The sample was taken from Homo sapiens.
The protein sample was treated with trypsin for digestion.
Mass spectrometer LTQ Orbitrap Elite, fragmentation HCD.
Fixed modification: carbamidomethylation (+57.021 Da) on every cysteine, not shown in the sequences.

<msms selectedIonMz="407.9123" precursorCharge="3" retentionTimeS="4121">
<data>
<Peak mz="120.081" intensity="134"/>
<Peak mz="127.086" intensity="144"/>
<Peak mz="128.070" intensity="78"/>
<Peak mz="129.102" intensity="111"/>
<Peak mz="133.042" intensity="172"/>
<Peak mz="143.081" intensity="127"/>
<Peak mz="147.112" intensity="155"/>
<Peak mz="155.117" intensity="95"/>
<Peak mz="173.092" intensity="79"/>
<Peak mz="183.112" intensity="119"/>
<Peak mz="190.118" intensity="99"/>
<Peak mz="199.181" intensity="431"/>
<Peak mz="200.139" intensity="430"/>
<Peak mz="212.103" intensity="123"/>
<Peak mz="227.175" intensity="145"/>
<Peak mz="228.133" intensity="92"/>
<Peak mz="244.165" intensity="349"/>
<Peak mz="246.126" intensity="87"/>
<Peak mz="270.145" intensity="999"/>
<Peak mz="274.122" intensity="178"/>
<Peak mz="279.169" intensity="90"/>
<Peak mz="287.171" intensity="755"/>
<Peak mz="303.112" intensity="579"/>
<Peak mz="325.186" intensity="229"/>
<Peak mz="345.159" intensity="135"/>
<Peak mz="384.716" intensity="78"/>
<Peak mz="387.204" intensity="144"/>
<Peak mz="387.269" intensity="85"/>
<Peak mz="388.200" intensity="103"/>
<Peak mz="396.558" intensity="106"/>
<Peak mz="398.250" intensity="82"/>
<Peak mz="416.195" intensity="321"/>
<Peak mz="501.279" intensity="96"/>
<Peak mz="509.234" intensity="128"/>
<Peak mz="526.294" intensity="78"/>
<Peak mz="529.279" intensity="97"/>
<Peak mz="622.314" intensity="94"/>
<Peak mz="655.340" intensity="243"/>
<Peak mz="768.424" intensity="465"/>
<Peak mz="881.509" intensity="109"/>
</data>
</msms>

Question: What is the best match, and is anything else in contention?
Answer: NLIILEEHLK
Estimated confidence: confident

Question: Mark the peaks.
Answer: y_1-H2O at 129.102 | y_1 at 147.112 | a_2 at 200.139 | b_2 at 228.133 | y_6++ at 384.716 | internal LEEH at 509.234 | y_4 at 526.294 | y_5 at 655.340 | y_6 at 768.424 | y_7 at 881.509